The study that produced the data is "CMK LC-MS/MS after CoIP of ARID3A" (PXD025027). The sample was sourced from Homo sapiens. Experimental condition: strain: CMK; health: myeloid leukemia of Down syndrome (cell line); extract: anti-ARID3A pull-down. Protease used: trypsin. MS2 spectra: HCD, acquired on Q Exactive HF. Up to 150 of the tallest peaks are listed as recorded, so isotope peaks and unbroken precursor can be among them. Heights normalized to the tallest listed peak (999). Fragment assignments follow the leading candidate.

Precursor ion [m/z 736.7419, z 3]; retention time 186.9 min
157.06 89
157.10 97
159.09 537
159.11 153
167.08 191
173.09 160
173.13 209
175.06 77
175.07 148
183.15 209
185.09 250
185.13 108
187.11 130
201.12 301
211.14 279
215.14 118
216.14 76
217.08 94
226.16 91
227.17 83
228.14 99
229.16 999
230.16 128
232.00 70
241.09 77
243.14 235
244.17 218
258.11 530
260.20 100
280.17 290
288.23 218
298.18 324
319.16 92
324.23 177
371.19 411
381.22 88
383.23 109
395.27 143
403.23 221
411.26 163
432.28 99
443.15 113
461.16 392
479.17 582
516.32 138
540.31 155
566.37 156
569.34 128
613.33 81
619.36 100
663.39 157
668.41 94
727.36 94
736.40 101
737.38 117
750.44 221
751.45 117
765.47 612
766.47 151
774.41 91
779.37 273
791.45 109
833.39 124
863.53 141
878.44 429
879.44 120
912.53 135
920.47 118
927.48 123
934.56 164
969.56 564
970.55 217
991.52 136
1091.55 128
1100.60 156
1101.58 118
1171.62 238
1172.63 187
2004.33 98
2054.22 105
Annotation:
m/z 260.20: y2 +LK
m/z 569.34: y5 +HTA
m/z 668.41: y6 +V
m/z 765.47: y7 +P
m/z 383.23: y7 2+
m/z 912.53: y8 +F
m/z 969.56: y9 +G
m/z 1100.60: y10 +M
m/z 175.07: b2 +SS
m/z 157.06: b2-H2O
m/z 766.47: y7 isotope
m/z 970.55: y9 isotope
Peptide call: SSPSLLEPLLAMGFPVHTALK
ID confidence: secure, 99%
PTMs: none | Molecular formula: C102H166N24O28S | Monoisotopic mass: 2207.2024 Da | Explained intensity: 16% | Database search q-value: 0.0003 | Protein match: Ubiquitin-associated and SH3 domain-containing protein A (UBASH3A, P57075) | Position in protein: 20-40 | Organism: Homo sapiens | Observed mass: 2207.204 Da